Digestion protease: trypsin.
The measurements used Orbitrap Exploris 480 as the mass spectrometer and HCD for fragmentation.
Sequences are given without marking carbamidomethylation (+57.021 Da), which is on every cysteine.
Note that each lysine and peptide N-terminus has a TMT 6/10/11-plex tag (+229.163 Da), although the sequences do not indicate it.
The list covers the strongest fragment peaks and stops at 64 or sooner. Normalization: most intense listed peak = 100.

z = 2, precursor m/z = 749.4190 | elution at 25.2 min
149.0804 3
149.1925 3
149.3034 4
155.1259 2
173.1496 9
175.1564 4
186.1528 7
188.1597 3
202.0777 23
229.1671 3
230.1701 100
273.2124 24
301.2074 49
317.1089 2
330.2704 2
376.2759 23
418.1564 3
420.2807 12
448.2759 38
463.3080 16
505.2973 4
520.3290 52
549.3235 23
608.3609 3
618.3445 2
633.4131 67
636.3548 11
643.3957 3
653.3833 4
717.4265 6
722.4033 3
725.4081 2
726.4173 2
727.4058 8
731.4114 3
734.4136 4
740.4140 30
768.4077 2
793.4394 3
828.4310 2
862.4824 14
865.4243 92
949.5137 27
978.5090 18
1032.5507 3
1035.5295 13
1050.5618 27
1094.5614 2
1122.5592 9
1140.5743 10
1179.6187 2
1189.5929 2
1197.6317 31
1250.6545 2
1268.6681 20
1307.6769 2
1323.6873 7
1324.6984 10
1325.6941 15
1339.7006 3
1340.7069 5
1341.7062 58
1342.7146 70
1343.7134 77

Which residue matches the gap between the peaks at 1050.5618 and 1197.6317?
The spacing of 147.0699 matches phenylalanine (F), whose residue mass is 147.0684.

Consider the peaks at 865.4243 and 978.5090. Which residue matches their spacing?
The peaks are 113.0847 apart, matching leucine or isoleucine (L/I) with residue mass 113.0841.

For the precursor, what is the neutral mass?
First m/z − 1.00728, then × 2: 1496.823 Da.

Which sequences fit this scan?
AFTSNDIGSK
Estimated confidence: confident

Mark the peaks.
{"tag ion": 230.1701, "a(1)": 273.2124, "b(1)": 301.2074, "SND internal": 317.1089, "y(1)": 376.2759, "TSND internal": 418.1564, "a(2)": 420.2807, "b(2)": 448.2759, "y(2)": 463.3080, "y(3)": 520.3290, "b(3)": 549.3235, "a(4)": 608.3609, "b(4)-H2O": 618.3445, "y(4)": 633.4131, "b(4)": 636.3548, "y(5)-NH3": 731.4114, "p-H2O^2+": 740.4140, "y(6)": 862.4824, "b(6)": 865.4243, "y(7)": 949.5137, "b(7)": 978.5090, "y(8)-H2O": 1032.5507, "b(8)": 1035.5295, "y(8)": 1050.5618, "a(9)": 1094.5614, "b(9)": 1122.5592, "y(9)-H2O": 1179.6187, "y(9)": 1197.6317}

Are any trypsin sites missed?
None were missed.

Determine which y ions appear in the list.
y1, y2, y3, y4, y6, y7, y8 and y9.

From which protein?
TonB-dependent receptor (EU348_07110, A0A411DKR3, Chryseobacterium indologenes), residues 272 to 281.

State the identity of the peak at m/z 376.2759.
mz=376.2759; ion=y(1); description=the last residue (K), charge 1+